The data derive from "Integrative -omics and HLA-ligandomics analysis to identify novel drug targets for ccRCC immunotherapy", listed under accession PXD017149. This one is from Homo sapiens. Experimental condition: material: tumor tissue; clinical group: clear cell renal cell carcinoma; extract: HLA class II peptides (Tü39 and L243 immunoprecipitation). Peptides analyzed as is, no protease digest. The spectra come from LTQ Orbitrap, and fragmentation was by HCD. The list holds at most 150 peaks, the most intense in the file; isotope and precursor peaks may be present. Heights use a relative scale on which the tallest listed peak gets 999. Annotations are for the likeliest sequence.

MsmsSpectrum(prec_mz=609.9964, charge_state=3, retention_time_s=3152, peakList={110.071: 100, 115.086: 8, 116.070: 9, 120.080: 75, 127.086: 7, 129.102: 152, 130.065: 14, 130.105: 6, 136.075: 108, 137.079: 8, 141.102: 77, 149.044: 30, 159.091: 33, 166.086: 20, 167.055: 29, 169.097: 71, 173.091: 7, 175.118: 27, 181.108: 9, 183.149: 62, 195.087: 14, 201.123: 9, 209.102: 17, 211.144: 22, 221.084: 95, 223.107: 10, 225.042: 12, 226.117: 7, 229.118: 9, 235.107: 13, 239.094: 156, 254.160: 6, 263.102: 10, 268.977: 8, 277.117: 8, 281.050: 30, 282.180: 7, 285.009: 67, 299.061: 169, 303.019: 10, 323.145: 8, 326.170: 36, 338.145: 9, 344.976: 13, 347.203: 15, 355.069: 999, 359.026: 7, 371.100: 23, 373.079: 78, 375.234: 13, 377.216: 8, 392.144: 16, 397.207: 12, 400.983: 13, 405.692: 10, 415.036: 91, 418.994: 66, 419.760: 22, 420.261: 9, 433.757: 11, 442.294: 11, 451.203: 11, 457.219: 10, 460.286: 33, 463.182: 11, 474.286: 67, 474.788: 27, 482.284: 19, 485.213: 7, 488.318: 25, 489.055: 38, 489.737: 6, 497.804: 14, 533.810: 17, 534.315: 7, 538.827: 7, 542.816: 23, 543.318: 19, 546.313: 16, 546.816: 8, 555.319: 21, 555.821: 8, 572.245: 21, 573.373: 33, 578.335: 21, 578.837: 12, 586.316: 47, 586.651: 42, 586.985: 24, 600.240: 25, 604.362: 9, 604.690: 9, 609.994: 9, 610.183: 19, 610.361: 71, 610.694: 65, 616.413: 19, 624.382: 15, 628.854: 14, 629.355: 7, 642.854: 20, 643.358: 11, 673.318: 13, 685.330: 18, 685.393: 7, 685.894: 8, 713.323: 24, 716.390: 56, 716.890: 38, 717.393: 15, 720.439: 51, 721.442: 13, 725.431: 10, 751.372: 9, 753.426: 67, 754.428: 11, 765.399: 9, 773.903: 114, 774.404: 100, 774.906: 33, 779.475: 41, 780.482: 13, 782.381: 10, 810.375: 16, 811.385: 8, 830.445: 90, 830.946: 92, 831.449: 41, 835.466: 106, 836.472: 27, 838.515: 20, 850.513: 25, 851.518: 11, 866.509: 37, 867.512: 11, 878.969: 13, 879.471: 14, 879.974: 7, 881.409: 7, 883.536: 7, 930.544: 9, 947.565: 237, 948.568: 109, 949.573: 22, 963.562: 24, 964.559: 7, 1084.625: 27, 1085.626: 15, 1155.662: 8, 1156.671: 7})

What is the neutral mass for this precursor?
M = (m/z − 1.00728) × 3 = 1826.967 Da.

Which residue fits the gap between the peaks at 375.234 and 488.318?
The two peaks differ by 113.084; this matches leucine or isoleucine (L/I), residue mass 113.084.

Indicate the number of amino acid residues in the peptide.
Its length is 16 residues.

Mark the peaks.
imm H 110.07
imm F 120.08
imm Y 136.08
imm Y M+1 137.08
a2 141.10
b2 169.10
y1 175.12
b3 282.18
internal PLD 326.17
internal EAH 338.15
y3 375.23
internal DFE 392.14
b4 397.21
internal DFEA 463.18
y8 2+ 474.29
y8 2+ M+1 474.79
internal FEAH 485.21
y4 488.32
b9 2+ 489.74
y9-H2O 2+ 533.81
y9-H2O 2+ M+1 534.32
y9 2+ 542.82
y9 2+ M+1 543.32
y10 2+ 578.34
y10 2+ M+1 578.84
y15 3+ 586.32
y15 3+ M+1 586.65
y15 3+ M+2 586.99
precursor 3+ 609.99
y5 616.41
y11 2+ 642.85
y11 2+ M+1 643.36
b6 673.32
y12 2+ 716.39
y12 2+ M+1 716.89
y12 2+ M+2 717.39
y13 2+ 773.90
y13 2+ M+1 774.40
y13 2+ M+2 774.91
y6 779.48
y6 M+1 780.48
y14 2+ 830.45
y14 2+ M+1 830.95
y14 2+ M+2 831.45
y7 850.51
y7 M+1 851.52
y15 2+ 878.97
y15 2+ M+1 879.47
y15 2+ M+2 879.97
b8 881.41
y8-NH3 930.54
y8 947.57
y8 M+1 948.57
y8 M+2 949.57
y9 1084.63
y9 M+1 1085.63
y10 1155.66
y10 M+1 1156.67

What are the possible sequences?
APLDFEAHPAYKLSIR
Chance of being right: 0.99
Alternative assignments: none in contention